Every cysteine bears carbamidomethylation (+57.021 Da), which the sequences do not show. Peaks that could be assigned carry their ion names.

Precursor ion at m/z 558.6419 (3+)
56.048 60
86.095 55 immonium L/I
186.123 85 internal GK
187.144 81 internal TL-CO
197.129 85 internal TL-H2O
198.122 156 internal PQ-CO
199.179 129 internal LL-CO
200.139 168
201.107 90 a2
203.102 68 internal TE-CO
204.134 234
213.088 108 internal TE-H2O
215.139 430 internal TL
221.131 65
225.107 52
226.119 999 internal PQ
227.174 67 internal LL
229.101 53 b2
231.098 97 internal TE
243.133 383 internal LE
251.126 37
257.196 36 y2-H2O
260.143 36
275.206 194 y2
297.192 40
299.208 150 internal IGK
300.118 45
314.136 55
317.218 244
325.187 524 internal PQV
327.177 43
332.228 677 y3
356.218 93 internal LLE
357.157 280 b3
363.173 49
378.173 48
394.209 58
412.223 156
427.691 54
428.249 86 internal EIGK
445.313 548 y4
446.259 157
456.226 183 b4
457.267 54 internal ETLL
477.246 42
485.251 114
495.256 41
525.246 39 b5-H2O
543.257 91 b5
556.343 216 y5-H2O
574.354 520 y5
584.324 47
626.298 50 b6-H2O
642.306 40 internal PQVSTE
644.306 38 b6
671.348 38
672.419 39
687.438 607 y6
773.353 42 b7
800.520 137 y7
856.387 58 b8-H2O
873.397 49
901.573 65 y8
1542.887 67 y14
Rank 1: MPQVSTETLLEIGKK
How sure: almost certain
Mods: none
Theoretical neutral mass: 1672.9070 Da
Error: -1.8 ppm
Intensity explained: 80%
From protein: Albumin (LOC106041911, A0A8B9EC57)
Residues: 443-457
Taxon: Anser cygnoides
Order not shown by the fragments: none

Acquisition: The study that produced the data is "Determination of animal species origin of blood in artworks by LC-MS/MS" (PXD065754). Proteins were subjected to digestion with trypsin. Mass spectrometer: timsTOF HT.